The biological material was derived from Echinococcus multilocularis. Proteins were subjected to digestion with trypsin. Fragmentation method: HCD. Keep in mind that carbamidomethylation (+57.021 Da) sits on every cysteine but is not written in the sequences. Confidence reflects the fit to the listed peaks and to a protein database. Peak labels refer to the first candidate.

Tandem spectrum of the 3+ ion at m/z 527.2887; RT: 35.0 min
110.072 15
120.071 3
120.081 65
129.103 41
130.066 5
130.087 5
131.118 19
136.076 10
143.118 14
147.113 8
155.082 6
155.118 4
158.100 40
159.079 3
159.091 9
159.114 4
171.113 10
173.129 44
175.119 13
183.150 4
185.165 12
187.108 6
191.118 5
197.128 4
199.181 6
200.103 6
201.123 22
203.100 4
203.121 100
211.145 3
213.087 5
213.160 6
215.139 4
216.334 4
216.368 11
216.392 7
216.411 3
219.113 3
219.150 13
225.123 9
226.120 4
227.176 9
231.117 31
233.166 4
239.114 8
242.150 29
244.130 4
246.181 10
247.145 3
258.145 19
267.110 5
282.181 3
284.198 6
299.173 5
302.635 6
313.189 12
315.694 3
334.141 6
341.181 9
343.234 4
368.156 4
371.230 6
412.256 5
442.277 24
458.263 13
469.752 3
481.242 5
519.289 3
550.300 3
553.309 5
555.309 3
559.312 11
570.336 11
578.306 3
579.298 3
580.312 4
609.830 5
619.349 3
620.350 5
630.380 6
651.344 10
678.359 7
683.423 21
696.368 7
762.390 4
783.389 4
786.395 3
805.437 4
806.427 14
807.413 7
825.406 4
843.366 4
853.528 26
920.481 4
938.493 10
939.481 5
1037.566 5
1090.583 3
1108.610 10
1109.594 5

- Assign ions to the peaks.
  a2 at 203.121; b2 at 231.117; imm. H at 110.072; y4 at 458.263; LQA internal at 313.189; y5 at 559.312; y8 at 938.493; y2 at 246.181; y10 at 1108.610; PDK internal at 341.181; y6 at 696.368; y6-H2O at 678.359; y7-H2O at 807.413; AVL internal at 284.198; LEHT internal at 481.242; QAV internal at 299.173; VLQA internal at 412.256; y9 at 1037.566; y11-H2O++ at 609.830; y8-H2O at 920.481; y7 at 825.406; EHT internal at 368.156; y10-H2O at 1090.583; y9++ at 519.289; y8++ at 469.752

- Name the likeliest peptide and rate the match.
  MVLQAVLEHTPDKV
Estimated confidence: 99%

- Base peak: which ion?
  The peak at m/z 203.121 belongs to a2, i.e. the first 2 residues (MV), charge 1+, minus CO.

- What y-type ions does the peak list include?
  y2, y4, y5, y6, y7, y8, y9 and y10.

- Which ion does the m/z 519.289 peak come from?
  m/z 519.289 is labelled y9++, which refers to the last 9 residues (VLEHTPDKV), charge 2+.

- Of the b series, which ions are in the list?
  b2.